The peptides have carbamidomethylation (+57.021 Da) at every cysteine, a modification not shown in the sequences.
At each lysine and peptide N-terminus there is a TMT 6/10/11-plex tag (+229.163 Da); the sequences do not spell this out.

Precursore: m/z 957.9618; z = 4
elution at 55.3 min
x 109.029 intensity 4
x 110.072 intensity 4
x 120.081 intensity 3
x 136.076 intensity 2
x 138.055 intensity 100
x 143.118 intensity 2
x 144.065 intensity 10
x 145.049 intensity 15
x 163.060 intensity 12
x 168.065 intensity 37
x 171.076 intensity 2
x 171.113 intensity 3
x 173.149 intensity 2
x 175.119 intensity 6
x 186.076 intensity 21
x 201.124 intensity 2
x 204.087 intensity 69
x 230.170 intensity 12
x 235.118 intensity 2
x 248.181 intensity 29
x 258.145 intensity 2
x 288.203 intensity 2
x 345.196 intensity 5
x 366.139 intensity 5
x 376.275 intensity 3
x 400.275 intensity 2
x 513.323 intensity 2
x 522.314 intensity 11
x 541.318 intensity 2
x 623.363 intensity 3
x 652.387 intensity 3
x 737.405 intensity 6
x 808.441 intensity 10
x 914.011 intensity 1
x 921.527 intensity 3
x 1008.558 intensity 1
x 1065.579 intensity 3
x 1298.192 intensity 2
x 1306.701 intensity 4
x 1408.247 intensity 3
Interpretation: LGLSFNSISAVDN[+1216.4229]GSLANTPHLR
ID confidence: 90%
Close rivals: none in contention
Modifications: an N-glycan of composition HexNAc2Hex5 on N13
Molecular formula: C157[13C]4H263N34[15N]O71
Monoisotopic mass: 3827.8150 Da
Mass error: +0.8 ppm
Share of listed intensity explained: 80%
Bonds covered: 10 of 22
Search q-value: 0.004
From protein: Decorin (DCN, P07585)
Position in protein: 250-272
Residues whose order the peaks leave open: L1-G2, L3-N13, P20-H21
Fragment ions:
- HexNAc fragment oxonium, 138.055
- HexNAc oxonium, 204.087
- HexNAc-2H2O oxonium, 168.065
- HexNAc-H2O oxonium, 186.076
- whole tag, 230.170
- y4, 522.314
- HexNAc fragment oxonium, 144.065
- y7, 808.441
- y1, 175.119
- y6, 737.405
- HexHexNAc oxonium, 366.139
- immonium H, 110.072
- Y0 2+, 1306.701
- immonium F, 120.081
- int. GL, 171.113
- y8, 921.527
- y5, 623.363
- Y1 2+, 1408.247
- y10, 1065.579
- b2, 400.275
- int. GL-CO, 143.118
- int. GLS, 258.145
- y2, 288.203
- int. PH, 235.118
- int. LS, 201.124
- y9, 1008.558

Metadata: The sample originates from Homo sapiens. Lenticule stroma pooled, SDT lysis, FASP trypsin digestion, TMT labelling (6 channels), high-pH reversed-phase fractionation; nano-LC C18, Q Exactive positive mode, data-dependent top-10 HCD. Experimental condition: run type: fraction series; material: corneal stroma tissue (surgical lenticule); clinical group: myopia; tmt channels: low myopia (3 pools) and high myopia (3 pools); fraction: fraction 14. Protein cleavage by trypsin. Precursors were fragmented using HCD; instrument: Q Exactive.